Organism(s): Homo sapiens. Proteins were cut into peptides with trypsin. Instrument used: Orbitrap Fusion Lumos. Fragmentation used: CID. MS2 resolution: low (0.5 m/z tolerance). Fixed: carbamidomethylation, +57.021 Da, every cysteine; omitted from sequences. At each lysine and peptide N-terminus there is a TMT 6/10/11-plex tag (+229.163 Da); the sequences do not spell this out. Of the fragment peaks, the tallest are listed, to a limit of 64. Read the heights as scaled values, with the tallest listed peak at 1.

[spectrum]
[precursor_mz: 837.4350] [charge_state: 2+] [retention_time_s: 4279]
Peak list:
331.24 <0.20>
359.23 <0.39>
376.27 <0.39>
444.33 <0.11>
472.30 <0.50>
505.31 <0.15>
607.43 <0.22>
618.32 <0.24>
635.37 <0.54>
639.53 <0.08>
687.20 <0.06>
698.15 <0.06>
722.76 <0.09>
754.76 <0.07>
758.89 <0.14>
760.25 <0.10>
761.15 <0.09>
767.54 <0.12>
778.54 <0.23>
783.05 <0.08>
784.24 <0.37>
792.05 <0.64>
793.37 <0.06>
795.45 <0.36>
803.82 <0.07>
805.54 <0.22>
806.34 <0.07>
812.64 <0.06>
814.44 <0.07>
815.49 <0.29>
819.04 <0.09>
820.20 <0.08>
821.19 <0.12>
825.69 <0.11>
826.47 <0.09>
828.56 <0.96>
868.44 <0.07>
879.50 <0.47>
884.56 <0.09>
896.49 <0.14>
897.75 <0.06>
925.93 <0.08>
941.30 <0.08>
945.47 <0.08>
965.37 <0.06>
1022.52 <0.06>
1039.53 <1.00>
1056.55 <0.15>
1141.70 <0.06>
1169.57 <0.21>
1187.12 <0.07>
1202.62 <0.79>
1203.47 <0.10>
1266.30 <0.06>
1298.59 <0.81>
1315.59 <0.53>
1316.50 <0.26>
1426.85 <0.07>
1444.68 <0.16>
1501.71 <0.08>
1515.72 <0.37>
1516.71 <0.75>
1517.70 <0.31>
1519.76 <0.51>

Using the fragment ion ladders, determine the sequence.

The precursor ion at m/z 837.4350 carries charge 2+, so its neutral mass is 1672.855 Da.

Reading the y ions from the C-terminus, with water plus a proton (19.018) as the start:
y1 376.27: +357.25 = K(+229.16)
y2 505.31: +129.04 = E
y3 618.32: +113.01 = L/I
y4 778.54: +160.22 = C(+57.02)
y5 879.50: +100.96 = T
y6 1039.53: +160.03 = C(+57.02)
y7 1202.62: +163.09 = Y
y8 1315.59: +112.97 = L/I
Gap from the last y ion to MH+: 358.27 = E with the terminal +229.16

From the N-terminus, the b series, with one proton (1.007) as its origin:
b1 359.23: +358.22 = E with the terminal +229.16
b2 472.30: +113.07 = L/I
b3 635.37: +163.07 = Y
b4 795.45: +160.08 = C(+57.02)
b5 896.49: +101.04 = T
b6 1056.55: +160.06 = C(+57.02)
b7 1169.57: +113.02 = L/I
b8 1298.59: +129.02 = E
Difference between MH+ less water and the last b ion: 357.26 = K(+229.16)

Match = ELYCTCLEK, mass (calc.) = 1672.857 Da. The ladders do not distinguish L from I.

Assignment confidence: 0.99
Ion assignments: {"y1 +K": 376.27, "y2 +E": 505.31, "y3 +L": 618.32, "y4 +C": 778.54, "y5 +T": 879.50, "y6 +C": 1039.53, "y7 +Y": 1202.62, "y8 +L": 1315.59, "b1 +E": 359.23, "b2 +L": 472.30, "b3 +Y": 635.37, "b4 +C": 795.45, "b5 +T": 896.49, "b6 +C": 1056.55, "b7 +L": 1169.57, "b8 +E": 1298.59, "y6-NH3": 1022.52, "a1": 331.24, "a2": 444.33, "a3": 607.43, "a5": 868.44, "a7": 1141.70, "precursor-H2O²⁺": 828.56, "y7+i": 1203.47, "y8+i": 1316.50}